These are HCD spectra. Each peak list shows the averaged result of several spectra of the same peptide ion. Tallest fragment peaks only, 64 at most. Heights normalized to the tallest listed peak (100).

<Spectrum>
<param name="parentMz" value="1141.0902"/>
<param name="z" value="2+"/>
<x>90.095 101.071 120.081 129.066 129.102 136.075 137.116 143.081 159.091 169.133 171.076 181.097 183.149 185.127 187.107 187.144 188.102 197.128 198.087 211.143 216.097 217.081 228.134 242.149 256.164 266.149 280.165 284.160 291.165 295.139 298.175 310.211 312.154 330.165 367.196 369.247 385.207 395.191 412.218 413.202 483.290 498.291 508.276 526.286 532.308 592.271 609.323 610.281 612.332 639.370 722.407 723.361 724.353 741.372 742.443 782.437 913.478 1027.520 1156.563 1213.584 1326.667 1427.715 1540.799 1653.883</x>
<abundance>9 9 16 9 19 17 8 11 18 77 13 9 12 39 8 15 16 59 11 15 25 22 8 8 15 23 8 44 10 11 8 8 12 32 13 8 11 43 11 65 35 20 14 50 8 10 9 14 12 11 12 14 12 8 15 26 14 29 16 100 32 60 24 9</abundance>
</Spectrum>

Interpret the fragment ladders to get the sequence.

The neutral mass of the precursor (m/z 1141.0902, 2+) is 2280.166 Da.

Stepping through the y ions from the C-terminus, beginning from water plus a proton (19.018):
y1 185.127: +166.109 = R(+10.01)
y2 256.164: +71.037 = A
y3 369.247: +113.083 = L/I
y4 483.290: +114.043 = N
y5 612.332: +129.042 = E
y7 782.437: +170.105 = a mass that would fit A + V, or G + L/I
y8 913.478: +131.041 = M
y9 1027.520: +114.042 = N
y10 1156.563: +129.043 = E
y11 1213.584: +57.021 = G
y12 1326.667: +113.083 = L/I
y13 1427.715: +101.048 = T
y14 1540.799: +113.084 = L/I
y15 1653.883: +113.084 = L/I
How far from the last y ion to MH+? 627.29 = an unresolved gap

Start at 1.007 (a proton) and follow the b series from the N-terminus:
b2 216.097: +215.090 = a mass that would fit N + T, or Q + S
b4 412.218: +196.121 = a mass that would fit P + V
b 741.372: +329.154 = an unresolved gap

Given the precursor mass, the b ion at 412.218 and the y ion at 1653.883 break bonds that are 216.08 apart: a mass that would fit C + L/I, or D + T, or E + S

Reading, N- to C-terminus: {215.090}{196.121}{216.08}LLTLGENM{170.105}ENLAR(+10.01) (unresolved stretches are given as masses). Read L as L or I.

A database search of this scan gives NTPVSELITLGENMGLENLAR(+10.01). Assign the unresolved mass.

Gap 215.090 -> NT (215.091)
Gap 196.121 -> PV (196.121)
Gap 216.08 -> SE (216.075)
Gap 170.105 -> GL (170.106)
Peptide mass: 2280.166 Da (calculated).

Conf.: 99%
Assignments: 1213.584 y(11), 169.133 internal PV-CO, 413.202 internal PVSE, 1427.715 y(13), 197.128 internal PV, 526.286 internal PVSEL, 284.160 internal PVS, 395.191 b(4)-NH3, 185.127 y(1), 483.290 y(4), 1326.667 y(12), 330.165 internal SEL, 1027.520 y(9), 782.437 y(7), 216.097 b(2), 1540.799 y(14), 266.149 internal PVS-H2O, 217.081 internal SE, 188.102 a(2), 1156.563 y(10), 256.164 y(2), 723.361 b(7)-H2O, 610.281 b(6)-H2O, 913.478 y(8), 724.353 b(7)-NH3, 612.332 y(5), 312.154 internal SEL-H2O, 385.207 internal TPVS, 639.370 internal PVSELI, 198.087 b(2)-H2O, 295.139 b(3)-H2O, 412.218 b(4), 1653.883 y(15), 228.134 internal NL, 369.247 y(3), 741.372 b(7), 187.107 internal VS, 280.165 internal TPV-H2O, 298.175 internal TPV